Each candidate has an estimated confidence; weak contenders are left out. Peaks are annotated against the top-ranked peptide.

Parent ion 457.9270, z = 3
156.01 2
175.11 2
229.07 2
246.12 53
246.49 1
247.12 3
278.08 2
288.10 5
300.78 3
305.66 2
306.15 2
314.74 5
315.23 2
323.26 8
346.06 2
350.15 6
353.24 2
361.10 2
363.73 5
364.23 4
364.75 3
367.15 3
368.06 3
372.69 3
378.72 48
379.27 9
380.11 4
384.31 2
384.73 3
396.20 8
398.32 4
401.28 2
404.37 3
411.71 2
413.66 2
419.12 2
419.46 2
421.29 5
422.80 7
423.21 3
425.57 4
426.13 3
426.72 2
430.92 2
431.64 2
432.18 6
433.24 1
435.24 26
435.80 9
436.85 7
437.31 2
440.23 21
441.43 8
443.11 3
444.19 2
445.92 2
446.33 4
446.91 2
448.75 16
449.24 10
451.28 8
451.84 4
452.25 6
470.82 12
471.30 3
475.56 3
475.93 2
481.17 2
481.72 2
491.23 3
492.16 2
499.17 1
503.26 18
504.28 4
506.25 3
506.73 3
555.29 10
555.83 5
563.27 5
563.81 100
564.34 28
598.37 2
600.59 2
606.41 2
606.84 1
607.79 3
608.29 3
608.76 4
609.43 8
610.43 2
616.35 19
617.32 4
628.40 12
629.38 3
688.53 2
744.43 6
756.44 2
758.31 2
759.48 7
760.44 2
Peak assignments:
246.12: y2
361.10: y3
432.18: y4
503.26: y5
616.35: y6
744.43: y7
372.69: y7²⁺
404.37: b1
491.23: b2
628.40: b3
756.44: b4
378.72: b4²⁺
435.24: b5²⁺
470.82: b6²⁺
563.81: b8²⁺
555.29: b8-NH3²⁺ or b8-H2O²⁺
433.24: y4 isotope
504.28: y5 isotope
617.32: y6 isotope
629.38: b3 isotope
Proposed peptide: [TMTpro]-VSHQLAADAR
Confidence in the match: 0.99
Mods: a TMTpro tag on the N-terminus
Formula: C52[13C]7H99N17[15N]2O18
Bonds covered: 8 of 9
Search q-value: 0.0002
Source protein: HTH arsR-type domain-containing protein (KY5_4473c, A0A291QCR5)
Position in protein: 185-194
Species: Streptomyces formicae
Order not fixed by the main ion series: A9-R10

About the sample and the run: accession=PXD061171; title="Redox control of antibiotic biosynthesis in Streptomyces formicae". Species: Streptomyces formicae. Sample conditions: material: whole-cell biomass; medium: SFM agar; time: 5 days growth. Proteins were cut into peptides with trypsin. Instrument: Orbitrap Eclipse; fragmentation: CID. Fragment masses are of low resolution, good to about 0.5 m/z.